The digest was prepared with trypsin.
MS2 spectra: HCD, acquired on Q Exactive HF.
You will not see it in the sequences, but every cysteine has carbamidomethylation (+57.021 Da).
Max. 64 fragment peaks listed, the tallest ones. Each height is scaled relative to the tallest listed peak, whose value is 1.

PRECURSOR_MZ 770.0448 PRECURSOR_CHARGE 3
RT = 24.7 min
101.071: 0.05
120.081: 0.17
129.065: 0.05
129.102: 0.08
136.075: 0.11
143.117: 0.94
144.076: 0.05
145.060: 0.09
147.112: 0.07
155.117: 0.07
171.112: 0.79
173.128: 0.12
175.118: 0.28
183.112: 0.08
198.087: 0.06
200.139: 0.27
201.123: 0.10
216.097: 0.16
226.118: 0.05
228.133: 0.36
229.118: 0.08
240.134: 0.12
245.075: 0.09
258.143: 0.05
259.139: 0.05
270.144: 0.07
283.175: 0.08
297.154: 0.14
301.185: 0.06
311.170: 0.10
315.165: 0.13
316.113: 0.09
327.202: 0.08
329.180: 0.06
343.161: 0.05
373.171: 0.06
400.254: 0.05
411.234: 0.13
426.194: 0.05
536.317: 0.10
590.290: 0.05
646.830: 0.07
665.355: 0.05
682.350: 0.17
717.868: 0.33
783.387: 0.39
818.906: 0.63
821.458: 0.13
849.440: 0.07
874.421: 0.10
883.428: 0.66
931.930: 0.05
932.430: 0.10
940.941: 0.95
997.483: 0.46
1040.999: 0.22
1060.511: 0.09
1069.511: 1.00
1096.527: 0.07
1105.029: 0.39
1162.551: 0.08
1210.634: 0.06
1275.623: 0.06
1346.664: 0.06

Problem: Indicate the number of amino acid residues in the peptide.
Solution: 21 residues in total.

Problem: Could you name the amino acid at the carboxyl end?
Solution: Arginine (R)

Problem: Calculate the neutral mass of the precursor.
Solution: 2307.113 Da; that is (m/z − 1.00728) times 3.

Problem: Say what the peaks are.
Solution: 175.118 is y(1) +R; 536.317 is y(4) +FLT; 665.355 is y(5) +E; 821.458 is y(6) +R; 411.234 is y(6)^2; 590.290 is y(9)^2 +NED; 646.830 is y(10)^2 +L; 682.350 is y(11)^2 +A; 717.868 is y(12)^2 +A; 783.387 is y(13)^2 +M; 818.906 is y(14)^2 +A; 883.428 is y(15)^2 +E; 940.941 is y(16)^2 +D; 997.483 is y(17)^2 +L; 1040.999 is y(18)^2 +S; 1069.511 is y(19)^2 +G; 1105.029 is y(20)^2 +A; 171.112 is b(2) +VA; 228.133 is b(3) +G; 315.165 is b(4) +S; 259.139 is y(2)-NH3; 1162.551 is y(9)-NH3; 1275.623 is y(10)-NH3; 1346.664 is y(11)-NH3; 874.421 is y(15)-H2O^2; 931.930 is y(16)-H2O^2; 932.430 is y(16)-NH3^2; 1060.511 is y(19)-H2O^2; 297.154 is b(4)-H2O; 143.117 is a(2); 200.139 is a(3); 101.071 is AG-CO internal; 129.065 is AG internal; 145.060 is GS internal; 173.128 is SL-CO internal; 183.112 is SL-H2O internal; 198.087 is AGS-H2O internal; 201.123 is SL internal; 216.097 is AGS internal; 229.118 is LD internal; 240.134 is GSL-H2O internal; 245.075 is DE internal; 258.143 is GSL internal; 316.113 is DEA internal; 329.180 is AGSL internal; 373.171 is GSLD internal; 120.081 is immonium F

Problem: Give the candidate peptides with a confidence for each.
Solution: VAGSLDEAMAALNEDREFLTR, 99%

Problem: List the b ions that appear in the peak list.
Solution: b2, b3 and b4.

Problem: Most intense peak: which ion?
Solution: The identity of the m/z 1069.511 peak is y(19)^2: the last 19 residues (GSLDEAMAALNEDREFLTR), charge 2+.